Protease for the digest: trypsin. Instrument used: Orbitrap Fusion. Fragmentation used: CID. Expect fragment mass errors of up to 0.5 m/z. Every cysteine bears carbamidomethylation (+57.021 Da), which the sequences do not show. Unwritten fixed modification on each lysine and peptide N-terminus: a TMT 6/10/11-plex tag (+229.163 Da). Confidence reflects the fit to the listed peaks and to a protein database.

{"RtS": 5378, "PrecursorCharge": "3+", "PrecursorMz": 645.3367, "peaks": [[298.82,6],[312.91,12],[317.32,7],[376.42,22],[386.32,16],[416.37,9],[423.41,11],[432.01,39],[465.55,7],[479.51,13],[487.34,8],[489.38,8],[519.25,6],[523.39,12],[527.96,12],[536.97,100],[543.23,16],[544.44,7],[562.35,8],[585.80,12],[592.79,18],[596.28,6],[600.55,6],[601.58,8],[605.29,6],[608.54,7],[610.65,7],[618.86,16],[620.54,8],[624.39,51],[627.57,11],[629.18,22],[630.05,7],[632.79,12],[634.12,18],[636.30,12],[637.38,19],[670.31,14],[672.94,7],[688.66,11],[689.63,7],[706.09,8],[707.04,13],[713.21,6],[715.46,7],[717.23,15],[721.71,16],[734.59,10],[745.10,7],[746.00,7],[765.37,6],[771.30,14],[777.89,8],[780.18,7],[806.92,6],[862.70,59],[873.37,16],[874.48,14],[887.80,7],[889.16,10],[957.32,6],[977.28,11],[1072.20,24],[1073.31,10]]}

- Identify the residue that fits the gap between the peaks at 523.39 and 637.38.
  Delta = 113.99; match: asparagine (N) (residue mass 114.04).

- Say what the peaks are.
  312.91 -> b4^2; 376.42 -> y1; 386.32 -> b5^2; 432.01 -> y5^2; 479.51 -> b6^2; 487.34 -> b3; 489.38 -> y6^2; 523.39 -> y2; 527.96 -> b7-18^2; 536.97 -> b7^2; 624.39 -> b4; 637.38 -> y3; 715.46 -> y9-18^2; 765.37 -> y4; 862.70 -> y5; 957.32 -> b6

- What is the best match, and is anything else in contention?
  * EAGHFWDPQNFK [99%]

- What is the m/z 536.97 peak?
  m/z: 536.97 | Ion: b7^2 | Description: the first 7 residues (EAGHFWD), charge 2+

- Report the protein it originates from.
  Rho guanine nucleotide exchange factor 17 (ARHGEF17, Q96PE2), residues 1799 to 1810.

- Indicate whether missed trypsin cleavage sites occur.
  None.

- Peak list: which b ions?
  b3, b4, b5, b6 and b7.